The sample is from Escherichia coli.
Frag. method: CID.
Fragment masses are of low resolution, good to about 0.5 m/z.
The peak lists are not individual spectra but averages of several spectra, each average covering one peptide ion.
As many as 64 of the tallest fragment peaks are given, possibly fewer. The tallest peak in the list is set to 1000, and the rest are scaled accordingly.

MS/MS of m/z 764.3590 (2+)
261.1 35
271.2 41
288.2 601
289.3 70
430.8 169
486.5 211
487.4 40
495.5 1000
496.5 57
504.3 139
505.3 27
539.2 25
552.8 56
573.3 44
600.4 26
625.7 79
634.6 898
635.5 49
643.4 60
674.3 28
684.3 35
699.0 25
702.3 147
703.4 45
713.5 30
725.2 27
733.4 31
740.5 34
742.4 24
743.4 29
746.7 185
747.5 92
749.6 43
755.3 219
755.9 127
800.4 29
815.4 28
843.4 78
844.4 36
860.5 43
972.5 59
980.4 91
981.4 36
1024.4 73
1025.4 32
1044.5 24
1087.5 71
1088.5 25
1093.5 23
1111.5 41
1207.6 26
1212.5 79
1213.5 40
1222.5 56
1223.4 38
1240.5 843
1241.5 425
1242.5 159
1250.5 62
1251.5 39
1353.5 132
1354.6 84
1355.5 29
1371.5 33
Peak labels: b2 (261.1), y2-NH3 (271.2), y2 (288.2), y7^2 (430.8), y8-H2O^2 (486.5), y8^2 (495.5), y4 (504.3), y4 M+1 (505.3), b4 (539.2), y9^2 (552.8), y10^2 (634.6), y5-NH3 (643.4), y11^2 (699.0), y7-NH3 (843.4), y7-NH3 M+1 (844.4), y7 (860.5), y8-NH3 (972.5), b8 (1024.4), b8 M+1 (1025.4), y9-NH3 (1087.5), y9-NH3 M+1 (1088.5), b9-H2O (1093.5), b9 (1111.5), a10 (1212.5), b10-H2O (1222.5), b10 (1240.5), b10 M+1 (1241.5), y10-NH3 (1250.5), y10-NH3 M+1 (1251.5), b11 (1353.5), b11 M+1 (1354.6)
Peptide: MEYDESLRSELR
P(correct): 0.99
Formula: C63H102N18O24S; Explained intensity: 73%; Backbone bonds with an ion: 9 of 11; Protein: Small ribosomal subunit protein uS9 (rpsI, P0A7X3); Location: 88-99; Taxon: Escherichia coli